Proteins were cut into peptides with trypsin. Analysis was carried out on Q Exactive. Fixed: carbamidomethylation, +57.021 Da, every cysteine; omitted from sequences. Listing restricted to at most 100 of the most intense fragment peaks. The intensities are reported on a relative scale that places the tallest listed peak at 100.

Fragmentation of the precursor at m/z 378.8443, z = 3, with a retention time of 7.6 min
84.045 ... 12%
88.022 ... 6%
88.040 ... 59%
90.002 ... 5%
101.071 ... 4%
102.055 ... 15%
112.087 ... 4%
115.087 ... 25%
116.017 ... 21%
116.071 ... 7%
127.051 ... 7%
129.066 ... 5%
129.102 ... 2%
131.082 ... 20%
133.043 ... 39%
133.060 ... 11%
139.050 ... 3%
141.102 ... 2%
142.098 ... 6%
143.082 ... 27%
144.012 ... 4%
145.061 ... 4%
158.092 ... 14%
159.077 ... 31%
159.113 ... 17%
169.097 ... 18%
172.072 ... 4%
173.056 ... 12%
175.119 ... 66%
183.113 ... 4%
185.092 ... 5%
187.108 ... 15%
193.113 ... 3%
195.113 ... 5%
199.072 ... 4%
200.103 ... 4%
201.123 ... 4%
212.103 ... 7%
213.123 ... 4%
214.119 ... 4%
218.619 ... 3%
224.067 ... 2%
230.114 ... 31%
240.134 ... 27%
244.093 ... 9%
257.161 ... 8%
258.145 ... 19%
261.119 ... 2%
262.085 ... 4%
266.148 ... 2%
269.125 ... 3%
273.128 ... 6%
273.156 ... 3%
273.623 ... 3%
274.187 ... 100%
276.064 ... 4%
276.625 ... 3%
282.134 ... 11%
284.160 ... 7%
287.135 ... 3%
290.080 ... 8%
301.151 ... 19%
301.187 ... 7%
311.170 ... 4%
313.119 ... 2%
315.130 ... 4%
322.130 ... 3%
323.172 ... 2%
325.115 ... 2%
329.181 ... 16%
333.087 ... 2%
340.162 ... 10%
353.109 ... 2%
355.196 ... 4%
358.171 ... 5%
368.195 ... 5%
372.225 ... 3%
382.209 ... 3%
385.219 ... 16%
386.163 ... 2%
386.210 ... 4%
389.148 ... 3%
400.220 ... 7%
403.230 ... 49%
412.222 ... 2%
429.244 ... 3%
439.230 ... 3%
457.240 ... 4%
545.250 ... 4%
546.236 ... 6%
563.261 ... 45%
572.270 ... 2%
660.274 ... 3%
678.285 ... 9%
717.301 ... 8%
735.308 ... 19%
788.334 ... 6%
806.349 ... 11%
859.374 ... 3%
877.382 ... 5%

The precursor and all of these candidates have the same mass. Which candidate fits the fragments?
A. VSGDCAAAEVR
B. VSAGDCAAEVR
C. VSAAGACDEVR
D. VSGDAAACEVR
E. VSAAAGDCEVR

Answer E: VSAAAGDCEVR. Matching the b and y ions to the spectrum gives 5 for A, 7 for B, 11 for C, 7 for D and 15 for E.

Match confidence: confident
Fragment assignments: 175.12 -> y1 | 274.19 -> y2 | 403.23 -> y3 | 563.26 -> y4 | 282.13 -> y4(2+) | 678.29 -> y5 | 735.31 -> y6 | 806.35 -> y7 | 877.38 -> y8 | 187.11 -> b2 | 258.15 -> b3 | 329.18 -> b4 | 400.22 -> b5 | 457.24 -> b6 | 572.27 -> b7 | 158.09 -> y1-NH3 | 257.16 -> y2-NH3 | 385.22 -> y3-H2O | 193.11 -> y3-H2O(2+) | 545.25 -> y4-H2O | 546.24 -> y4-NH3 | 273.13 -> y4-H2O(2+) | 273.62 -> y4-NH3(2+) | 660.27 -> y5-H2O | 717.30 -> y6-H2O | 788.33 -> y7-H2O | 859.37 -> y8-H2O | 169.10 -> b2-H2O | 240.13 -> b3-H2O | 311.17 -> b4-H2O | 382.21 -> b5-H2O | 439.23 -> b6-H2O | 159.11 -> a2 | 301.19 -> a4 | 372.23 -> a5 | 429.24 -> a6 | 101.07 -> internal-AG-CO | 115.09 -> internal-AA-CO | 129.07 -> internal-AG | 131.08 -> internal-SA-CO | 143.08 -> internal-AA | 145.06 -> internal-GD-CO | 159.08 -> internal-SA | 173.06 -> internal-GD | 200.10 -> internal-AAG | 212.10 -> internal-SAA-H2O | 214.12 -> internal-AAA | 230.11 -> internal-SAA | 244.09 -> internal-AGD | 262.09 -> internal-CE-CO | 276.06 -> internal-DC | 290.08 -> internal-CE | 301.15 -> internal-SAAA | 315.13 -> internal-AAGD | 333.09 -> internal-GDC | 389.15 -> internal-CEV | 84.05 -> immonium E-H2O | 88.04 -> immonium D | 102.06 -> immonium E | 112.09 -> immonium R-NH3 | 133.04 -> immonium C(cam)